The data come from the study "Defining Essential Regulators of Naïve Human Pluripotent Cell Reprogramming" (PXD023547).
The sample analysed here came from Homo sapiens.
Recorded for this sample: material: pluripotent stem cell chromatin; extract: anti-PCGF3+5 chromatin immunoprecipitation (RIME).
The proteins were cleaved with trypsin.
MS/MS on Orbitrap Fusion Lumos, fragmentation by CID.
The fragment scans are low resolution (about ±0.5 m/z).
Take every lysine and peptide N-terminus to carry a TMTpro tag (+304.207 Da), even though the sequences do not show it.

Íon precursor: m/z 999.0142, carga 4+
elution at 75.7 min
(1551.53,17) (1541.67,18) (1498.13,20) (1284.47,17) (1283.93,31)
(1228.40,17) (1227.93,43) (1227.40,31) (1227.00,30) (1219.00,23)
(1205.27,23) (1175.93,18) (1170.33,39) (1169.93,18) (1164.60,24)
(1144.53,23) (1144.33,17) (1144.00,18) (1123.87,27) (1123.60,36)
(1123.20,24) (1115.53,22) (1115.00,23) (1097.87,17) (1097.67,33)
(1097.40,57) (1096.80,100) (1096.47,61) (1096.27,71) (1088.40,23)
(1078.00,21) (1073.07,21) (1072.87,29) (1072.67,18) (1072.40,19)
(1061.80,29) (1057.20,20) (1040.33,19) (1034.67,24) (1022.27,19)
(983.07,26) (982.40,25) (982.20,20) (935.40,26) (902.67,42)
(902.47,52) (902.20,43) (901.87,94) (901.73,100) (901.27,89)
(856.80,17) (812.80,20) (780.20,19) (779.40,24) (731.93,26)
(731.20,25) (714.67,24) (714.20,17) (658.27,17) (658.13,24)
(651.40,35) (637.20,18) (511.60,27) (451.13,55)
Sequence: EQQNAFYEILNM[Oxidation]PNLNEEQRN[Deamidated]GFIQSLK, probability 0.60 / EQQNAFYEILNM[Oxidation]PN[Deamidated]LNEEQRNGFIQSLK, probability 0.05 / none of these, probability 0.35
Observed mass: 3992.028 Da
Ion assignments for the leading candidate:
y1 451.13
y3 651.40
y4 779.40
b6 1022.27
y23 3+ 1040.33
y7 1096.47
y26 3+ 1144.53
y17 2+ 1170.33
b17-H2O 2+ 1175.93
y18 2+ 1227.40
y19 2+ 1283.93